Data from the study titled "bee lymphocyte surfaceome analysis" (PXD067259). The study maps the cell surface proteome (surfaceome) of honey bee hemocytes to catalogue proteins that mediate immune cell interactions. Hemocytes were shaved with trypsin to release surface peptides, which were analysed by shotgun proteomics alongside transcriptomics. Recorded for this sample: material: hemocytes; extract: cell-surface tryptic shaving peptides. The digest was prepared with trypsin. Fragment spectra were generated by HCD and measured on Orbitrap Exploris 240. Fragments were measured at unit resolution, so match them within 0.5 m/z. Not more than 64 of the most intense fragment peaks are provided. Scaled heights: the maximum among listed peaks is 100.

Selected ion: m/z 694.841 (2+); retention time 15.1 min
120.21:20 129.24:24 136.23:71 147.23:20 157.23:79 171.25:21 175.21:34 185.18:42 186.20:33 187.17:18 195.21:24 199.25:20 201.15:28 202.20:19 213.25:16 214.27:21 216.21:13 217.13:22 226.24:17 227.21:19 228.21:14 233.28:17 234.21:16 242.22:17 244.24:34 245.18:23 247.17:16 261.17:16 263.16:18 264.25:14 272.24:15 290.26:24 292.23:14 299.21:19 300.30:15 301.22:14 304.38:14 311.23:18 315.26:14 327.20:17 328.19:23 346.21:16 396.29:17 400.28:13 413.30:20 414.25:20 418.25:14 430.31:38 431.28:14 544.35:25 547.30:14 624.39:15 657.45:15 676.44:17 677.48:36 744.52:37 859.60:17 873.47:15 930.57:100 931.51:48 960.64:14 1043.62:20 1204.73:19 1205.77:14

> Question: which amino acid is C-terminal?
Arginine [R].

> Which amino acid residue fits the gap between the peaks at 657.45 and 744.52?
Spacing 87.07 -> serine (S), residue mass 87.03.

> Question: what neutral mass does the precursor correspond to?
The expression (m/z − 1.00728) × 2 evaluates to 1387.667 Da.

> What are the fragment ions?
y(1)-H2O: 157.23
y(1): 175.21
y(2)-H2O: 214.27
b(3)-NH3: 242.22
y(3)-H2O: 315.26
b(4)-H2O: 328.19
b(4): 346.21
y(4)-NH3: 413.30
y(4): 430.31
y(5): 544.35
y(6): 657.45
y(7): 744.52
y(8): 873.47
y(9): 930.57
y(9)+i: 931.51
y(10): 1043.62

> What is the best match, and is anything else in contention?
GSNSLGESINPTGR
ID confidence: almost certain

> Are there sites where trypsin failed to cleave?
Count: 0.

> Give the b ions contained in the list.
b4.